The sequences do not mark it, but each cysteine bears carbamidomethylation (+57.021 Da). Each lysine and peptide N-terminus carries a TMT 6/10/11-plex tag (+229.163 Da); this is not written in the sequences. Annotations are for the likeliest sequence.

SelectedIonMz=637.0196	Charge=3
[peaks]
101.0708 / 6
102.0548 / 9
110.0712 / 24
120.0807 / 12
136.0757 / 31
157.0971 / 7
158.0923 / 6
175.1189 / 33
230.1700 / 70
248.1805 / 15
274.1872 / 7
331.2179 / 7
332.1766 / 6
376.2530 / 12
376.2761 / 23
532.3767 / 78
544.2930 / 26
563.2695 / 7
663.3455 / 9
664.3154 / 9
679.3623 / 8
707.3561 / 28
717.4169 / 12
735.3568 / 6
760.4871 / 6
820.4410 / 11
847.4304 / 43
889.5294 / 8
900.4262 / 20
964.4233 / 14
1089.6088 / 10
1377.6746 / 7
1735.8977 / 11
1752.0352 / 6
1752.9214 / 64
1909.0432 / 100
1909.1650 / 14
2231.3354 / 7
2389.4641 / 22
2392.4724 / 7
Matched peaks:
- imm. E, 102.0548
- imm. Y, 136.0757
- y(1)-NH3, 158.0923
- y(1), 175.1189
- tag ion, 230.1700
- a(1), 331.2179
- y(2), 532.3767
- b(3), 544.2930
- a(4), 679.3623
- b(4), 707.3561
- y(4), 760.4871
- b(5), 820.4410
- y(5), 889.5294
- y(7), 1089.6088
- b(10), 1377.6746
- precursor, 1909.0432
Candidates:
1) EANYIAEELDKR, 99%
Modified residues: only the fixed ones
Chemical formula: C78[13C]8H139N19[15N]2O27
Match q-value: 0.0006
From protein: Kinesin-like protein KIF13B (KIF13B, Q9NQT8)
Protein positions: 699-710
Organism: Homo sapiens
Stretches of unproven order: E1-N3, A6-E7, L9-D10

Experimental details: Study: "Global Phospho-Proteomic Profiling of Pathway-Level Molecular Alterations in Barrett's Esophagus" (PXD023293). Taxon: Homo sapiens. Sample conditions: material: esophageal biopsy; multiplexed: Barrett's esophagus, paired adjacent normal and non-Barrett's control biopsies. Protein digestion was performed with trypsin. Which instrument? Q Exactive HF-X. Processing: isotope clusters collapsed and converted to charge 1; other peaks left as measured.